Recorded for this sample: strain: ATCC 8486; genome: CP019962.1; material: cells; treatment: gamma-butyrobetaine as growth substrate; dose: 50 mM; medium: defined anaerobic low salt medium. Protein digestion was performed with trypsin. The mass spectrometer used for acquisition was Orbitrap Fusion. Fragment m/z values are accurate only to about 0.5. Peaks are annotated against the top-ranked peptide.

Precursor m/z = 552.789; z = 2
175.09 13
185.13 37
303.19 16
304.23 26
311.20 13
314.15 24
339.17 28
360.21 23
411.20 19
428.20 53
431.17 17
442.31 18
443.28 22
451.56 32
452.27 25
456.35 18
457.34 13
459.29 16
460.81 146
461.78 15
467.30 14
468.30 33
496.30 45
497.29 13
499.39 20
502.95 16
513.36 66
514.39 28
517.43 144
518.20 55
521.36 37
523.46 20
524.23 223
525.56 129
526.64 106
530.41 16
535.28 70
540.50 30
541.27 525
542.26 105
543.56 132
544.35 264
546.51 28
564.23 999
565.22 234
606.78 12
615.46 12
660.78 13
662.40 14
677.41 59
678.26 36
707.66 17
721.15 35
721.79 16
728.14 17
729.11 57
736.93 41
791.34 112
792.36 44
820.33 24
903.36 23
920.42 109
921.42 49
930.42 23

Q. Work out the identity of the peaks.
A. 175.09 is y1+ +R | 304.23 is y2+ +E | 564.23 is y4+ +PY | 677.41 is y5+ +I | 339.17 is y5++ | 791.34 is y6+ +N | 920.42 is y7+ +E | 460.81 is y7++ | 517.43 is y8++ +L | 185.13 is b2+ +AL | 314.15 is b3+ +E | 428.20 is b4+ +N | 541.27 is b5+ +I | 930.42 is b8+ +PYE | 903.36 is y7-NH3+ | 524.23 is b5-NH3+ | 513.36 is a5+ | 543.56 is prec-H2O++ | 542.26 is b5+ iso1 | 565.22 is y4+ iso1 | 792.36 is y6+ iso1 | 921.42 is y7+ iso1

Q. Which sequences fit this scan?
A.
- ALENIPYER (confidence 99%)

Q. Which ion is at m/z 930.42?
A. The signal at m/z 930.42 corresponds to b8+, namely the first 8 residues (ALENIPYE), charge 1+.

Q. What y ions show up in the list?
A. y1, y2, y4, y5, y6, y7 and y8.

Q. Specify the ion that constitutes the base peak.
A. m/z 564.23 is assigned as y4+, that is, the last 4 residues (PYER), charge 1+.

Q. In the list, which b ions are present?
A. b2, b3, b4, b5 and b8.